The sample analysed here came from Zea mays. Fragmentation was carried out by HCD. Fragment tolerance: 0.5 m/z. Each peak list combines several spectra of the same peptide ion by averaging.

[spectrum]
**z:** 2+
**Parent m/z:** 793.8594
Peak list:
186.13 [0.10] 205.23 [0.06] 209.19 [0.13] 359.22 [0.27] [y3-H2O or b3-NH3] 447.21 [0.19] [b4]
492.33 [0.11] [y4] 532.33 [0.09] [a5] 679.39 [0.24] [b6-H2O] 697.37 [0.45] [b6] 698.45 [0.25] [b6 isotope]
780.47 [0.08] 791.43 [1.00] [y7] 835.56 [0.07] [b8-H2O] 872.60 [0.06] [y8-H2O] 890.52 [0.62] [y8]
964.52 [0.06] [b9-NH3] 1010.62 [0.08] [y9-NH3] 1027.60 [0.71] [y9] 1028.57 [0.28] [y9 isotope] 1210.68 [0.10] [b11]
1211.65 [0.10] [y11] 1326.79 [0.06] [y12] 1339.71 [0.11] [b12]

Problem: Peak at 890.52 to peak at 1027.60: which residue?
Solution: Gap 137.08: histidine (H), residue mass 137.06.

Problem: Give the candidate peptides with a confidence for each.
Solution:
1) EMDALHVGQNDETK (almost certain, 99%)

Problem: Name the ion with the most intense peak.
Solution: You are looking at y7 at m/z 791.43, which corresponds to the last 7 residues (GQNDETK), charge 1+.

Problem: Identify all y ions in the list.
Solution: y4, y7, y8, y9, y11 and y12.

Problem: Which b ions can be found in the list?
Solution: b4, b6, b11 and b12.